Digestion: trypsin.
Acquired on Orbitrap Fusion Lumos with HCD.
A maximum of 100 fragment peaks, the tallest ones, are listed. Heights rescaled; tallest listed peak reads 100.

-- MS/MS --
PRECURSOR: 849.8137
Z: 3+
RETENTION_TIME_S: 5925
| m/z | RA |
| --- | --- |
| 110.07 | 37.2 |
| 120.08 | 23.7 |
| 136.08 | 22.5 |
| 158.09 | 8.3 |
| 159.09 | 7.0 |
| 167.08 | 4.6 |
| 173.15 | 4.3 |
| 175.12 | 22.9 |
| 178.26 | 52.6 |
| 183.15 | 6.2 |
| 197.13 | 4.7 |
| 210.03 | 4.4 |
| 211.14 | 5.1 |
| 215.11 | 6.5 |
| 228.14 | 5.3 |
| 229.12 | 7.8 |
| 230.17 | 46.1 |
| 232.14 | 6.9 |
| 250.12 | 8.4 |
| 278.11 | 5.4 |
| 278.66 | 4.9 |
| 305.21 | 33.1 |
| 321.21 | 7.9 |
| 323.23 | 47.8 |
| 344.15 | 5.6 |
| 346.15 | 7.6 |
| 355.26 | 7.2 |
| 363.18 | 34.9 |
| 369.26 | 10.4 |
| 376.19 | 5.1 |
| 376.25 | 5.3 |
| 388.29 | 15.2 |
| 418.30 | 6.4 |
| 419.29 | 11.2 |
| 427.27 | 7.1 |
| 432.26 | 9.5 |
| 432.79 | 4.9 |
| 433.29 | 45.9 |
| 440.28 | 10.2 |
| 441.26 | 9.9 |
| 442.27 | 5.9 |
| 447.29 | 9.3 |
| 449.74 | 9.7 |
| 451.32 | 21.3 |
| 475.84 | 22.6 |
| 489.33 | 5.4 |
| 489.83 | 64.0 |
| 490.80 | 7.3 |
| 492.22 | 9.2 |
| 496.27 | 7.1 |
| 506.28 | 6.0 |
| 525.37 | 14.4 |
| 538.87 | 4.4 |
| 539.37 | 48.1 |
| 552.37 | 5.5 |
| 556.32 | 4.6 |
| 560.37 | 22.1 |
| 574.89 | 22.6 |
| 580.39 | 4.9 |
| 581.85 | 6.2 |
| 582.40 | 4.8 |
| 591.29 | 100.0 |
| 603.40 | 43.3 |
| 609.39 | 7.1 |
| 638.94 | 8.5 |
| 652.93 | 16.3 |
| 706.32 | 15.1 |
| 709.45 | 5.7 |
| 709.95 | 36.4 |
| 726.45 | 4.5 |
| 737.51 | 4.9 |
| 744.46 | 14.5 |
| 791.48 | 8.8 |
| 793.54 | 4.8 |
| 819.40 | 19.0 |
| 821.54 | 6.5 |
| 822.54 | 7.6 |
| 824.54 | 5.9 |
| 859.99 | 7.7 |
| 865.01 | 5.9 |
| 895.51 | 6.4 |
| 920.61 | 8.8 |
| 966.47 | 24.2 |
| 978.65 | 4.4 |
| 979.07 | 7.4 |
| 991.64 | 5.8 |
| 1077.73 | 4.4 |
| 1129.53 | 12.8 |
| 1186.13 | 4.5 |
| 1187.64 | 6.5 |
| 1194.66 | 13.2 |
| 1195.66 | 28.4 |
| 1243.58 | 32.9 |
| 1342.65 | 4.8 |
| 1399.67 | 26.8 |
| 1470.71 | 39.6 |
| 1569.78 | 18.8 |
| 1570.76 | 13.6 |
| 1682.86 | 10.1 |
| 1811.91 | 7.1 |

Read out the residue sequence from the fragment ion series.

For the precursor at m/z 849.8137 in charge state 3+, the neutral mass is 2546.419 Da.

y series, C-terminal residue first, counted from water plus a proton (19.018):
y1 175.12: +156.10 = R
y2 232.14: +57.02 = G
y3 363.18: +131.04 = M
y4 492.22: +129.04 = E
y5 591.29: +99.07 = V
y6 706.32: +115.03 = D
y7 819.40: +113.08 = L/I
y8 966.47: +147.07 = F
y9 1129.53: +163.06 = Y
y10 1243.58: +114.05 = N
y11 1342.65: +99.07 = V
y12 1399.67: +57.02 = G
y13 1470.71: +71.04 = A
y14 1569.78: +99.07 = V
y15 1682.86: +113.08 = L/I
MH+ - last y ion: 864.57 = possibly K(+304.21) + Q, after taking off the terminal +304.21 (order not shown)

From a start of one proton (1.007), the b ions read from the N-terminal end:
b1 737.51: +736.50 = K(+304.21) with the terminal +304.21
b3 978.65: +241.14 = possibly L/I + Q (order not shown)
b4 1077.73: +99.08 = V

The complement of y 1682.86 lies 128.06 from b 737.51: Q

The spectrum is assigned to (+304.21)-K(+304.21)QLVAGVNYFLDVEMGR, calculated mass 2546.418 Da. These steps cannot tell L from I.

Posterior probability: 0.99
Peak assignments: y1+ (175.12); y2+ (232.14); y3+ (363.18); y4+ (492.22); y5+ (591.29); y6+ (706.32); y7+ (819.40); y8+ (966.47); y9+ (1129.53); y10+ (1243.58); y11+ (1342.65); y12+ (1399.67); y13+ (1470.71); y14+ (1569.78); y15+ (1682.86); b1+ (737.51); b1++ (369.26); b2++ (433.29); b3+ (978.65); b3++ (489.83); b4+ (1077.73); b4++ (539.37); b5++ (574.89); b6++ (603.40); b7++ (652.93); b8++ (709.95); b9++ (791.48); b10++ (865.01); b12++ (979.07); y1-NH3+ (158.09); y2-NH3+ (215.11); y3-NH3+ (346.15); internal VAG (228.14); internal LD (229.12); internal NY-CO (250.12); internal NY (278.11); internal DVE (344.15); internal FLD (376.19); imm F (120.08); imm Y (136.08); cleaved tag (305.21)